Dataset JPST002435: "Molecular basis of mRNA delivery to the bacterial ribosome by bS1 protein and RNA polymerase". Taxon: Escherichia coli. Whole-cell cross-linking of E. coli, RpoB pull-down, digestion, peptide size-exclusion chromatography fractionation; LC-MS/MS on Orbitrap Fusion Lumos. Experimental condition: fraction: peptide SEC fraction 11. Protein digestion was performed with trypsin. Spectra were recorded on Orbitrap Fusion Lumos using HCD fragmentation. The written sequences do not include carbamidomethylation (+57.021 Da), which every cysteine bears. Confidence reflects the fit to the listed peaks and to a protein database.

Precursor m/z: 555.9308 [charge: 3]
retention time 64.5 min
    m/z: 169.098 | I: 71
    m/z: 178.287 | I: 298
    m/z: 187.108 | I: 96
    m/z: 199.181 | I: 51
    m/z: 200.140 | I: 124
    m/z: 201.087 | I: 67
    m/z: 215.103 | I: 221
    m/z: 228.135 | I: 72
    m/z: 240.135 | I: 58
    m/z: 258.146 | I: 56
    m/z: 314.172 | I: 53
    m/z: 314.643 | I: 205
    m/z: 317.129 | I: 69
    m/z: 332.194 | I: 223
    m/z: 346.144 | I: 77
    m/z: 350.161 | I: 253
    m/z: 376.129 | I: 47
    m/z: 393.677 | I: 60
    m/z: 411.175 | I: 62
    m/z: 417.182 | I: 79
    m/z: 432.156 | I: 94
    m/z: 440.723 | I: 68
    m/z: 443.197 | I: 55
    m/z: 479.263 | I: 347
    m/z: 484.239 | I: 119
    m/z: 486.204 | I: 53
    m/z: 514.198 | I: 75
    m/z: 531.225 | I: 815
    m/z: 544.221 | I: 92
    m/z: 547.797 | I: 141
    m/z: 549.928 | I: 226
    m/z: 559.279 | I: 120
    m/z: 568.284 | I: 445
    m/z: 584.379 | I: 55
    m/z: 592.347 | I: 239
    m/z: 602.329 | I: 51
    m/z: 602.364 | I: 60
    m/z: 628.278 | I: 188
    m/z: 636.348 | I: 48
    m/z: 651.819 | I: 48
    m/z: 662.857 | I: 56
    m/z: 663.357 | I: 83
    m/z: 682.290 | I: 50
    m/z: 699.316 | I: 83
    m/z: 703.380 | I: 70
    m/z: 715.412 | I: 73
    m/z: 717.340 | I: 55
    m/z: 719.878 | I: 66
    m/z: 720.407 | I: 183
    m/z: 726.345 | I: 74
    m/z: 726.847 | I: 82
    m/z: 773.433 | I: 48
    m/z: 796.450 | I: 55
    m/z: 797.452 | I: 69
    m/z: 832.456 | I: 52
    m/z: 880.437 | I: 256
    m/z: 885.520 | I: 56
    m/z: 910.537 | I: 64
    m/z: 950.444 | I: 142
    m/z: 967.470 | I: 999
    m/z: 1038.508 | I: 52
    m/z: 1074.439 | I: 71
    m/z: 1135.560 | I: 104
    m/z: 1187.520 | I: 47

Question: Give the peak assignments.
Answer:
mz,ion
332.194,y_3
479.263,y_4
240.135,y_4++
592.347,y_5
720.407,y_6
880.437,y_7
440.723,y_7++
967.470,y_8
484.239,y_8++
1038.508,y_9
1135.560,y_10
568.284,y_10++
726.345,y_13++
215.103,b_2
346.144,b_3
417.182,b_4
531.225,b_5
628.278,b_6
699.316,b_7
1074.439,b_10
1187.520,b_11
258.146,y_2-NH3
703.380,y_6-NH3
950.444,y_8-NH3
559.279,y_10-H2O++
651.819,y_12-H2O++
717.340,y_13-H2O++
514.198,b_5-NH3
682.290,b_7-NH3
187.108,a_2
549.928,parent-H2O+++
169.098,int PA
317.129,int MAN
376.129,int SCQ
432.156,int DMAN
544.221,int PASCQ
726.847,y_13++ 13C

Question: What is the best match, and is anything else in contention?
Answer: VDMANPASCQLFGQK - near certain

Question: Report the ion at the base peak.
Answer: The peak at m/z 967.470 is the ion y_8, which here means the last 8 residues (SCQLFGQK), charge 1+.

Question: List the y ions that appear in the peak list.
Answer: y3, y4, y5, y6, y7, y8, y9, y10 and y13.

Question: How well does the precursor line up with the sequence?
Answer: The m/z should be 555.9290 in theory, so the error is +3.3 ppm.

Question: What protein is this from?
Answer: HTH-type transcriptional regulatory protein TyrR (tyrR, P07604), residues 102 to 116.